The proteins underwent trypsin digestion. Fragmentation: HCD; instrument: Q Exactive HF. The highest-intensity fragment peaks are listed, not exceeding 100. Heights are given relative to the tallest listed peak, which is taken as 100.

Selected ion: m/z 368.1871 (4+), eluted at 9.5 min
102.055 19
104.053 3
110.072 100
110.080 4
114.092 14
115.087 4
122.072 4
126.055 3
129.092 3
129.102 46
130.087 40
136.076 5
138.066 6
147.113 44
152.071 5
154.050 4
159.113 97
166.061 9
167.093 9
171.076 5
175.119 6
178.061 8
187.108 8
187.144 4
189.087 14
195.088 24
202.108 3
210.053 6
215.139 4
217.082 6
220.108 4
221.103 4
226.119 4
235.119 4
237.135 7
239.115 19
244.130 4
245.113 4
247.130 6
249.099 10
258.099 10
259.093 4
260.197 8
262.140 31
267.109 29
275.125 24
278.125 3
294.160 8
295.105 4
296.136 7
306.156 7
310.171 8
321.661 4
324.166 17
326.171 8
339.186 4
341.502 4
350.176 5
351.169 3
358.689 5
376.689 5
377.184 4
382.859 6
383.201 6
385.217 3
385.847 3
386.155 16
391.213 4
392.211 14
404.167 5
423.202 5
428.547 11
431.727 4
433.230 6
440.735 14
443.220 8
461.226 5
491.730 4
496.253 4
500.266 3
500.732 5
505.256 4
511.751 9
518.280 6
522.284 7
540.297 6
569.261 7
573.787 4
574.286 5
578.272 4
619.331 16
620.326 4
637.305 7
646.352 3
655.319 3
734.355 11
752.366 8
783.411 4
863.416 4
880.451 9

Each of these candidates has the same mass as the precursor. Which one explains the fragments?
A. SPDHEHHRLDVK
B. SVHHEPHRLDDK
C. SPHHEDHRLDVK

B, namely SVHHEPHRLDDK. Count the b and y ions that match: 1 for A, 15 for B and 1 for C.

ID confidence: near certain
Fragment ions:
imm H: 110.072
a2: 159.113
y1-H2O: 129.102
y1: 147.113
y1-NH3: 130.087
y2: 262.140
HE internal: 267.109
HH internal: 275.125
imm E: 102.055
HE-CO internal: 239.115
b3: 324.166
PHRLD internal: 619.331
HHE-H2O internal: 386.155
y7++: 440.735
y6++: 392.211
y3++: 189.087
y10+++: 428.547
PHRLDD internal: 734.355
HE-H2O internal: 249.099
b4-H2O: 443.220
y7+++: 294.160
b2: 187.108
VH internal: 237.135
b3-H2O: 306.156
HH-CO internal: 247.130
y6-H2O++: 383.201
a4: 433.230
y9+++: 382.859
HHE internal: 404.167
b4: 461.226
y9++ isotope: 574.286
y6: 783.411
PH internal: 235.119
y2-NH3: 245.113
y8-H2O++: 496.253
y2-H2O: 244.130
y8++: 505.256
y9++: 573.787
y7-H2O++: 431.727
y10++++: 321.661
y5: 646.352
RLD internal: 385.217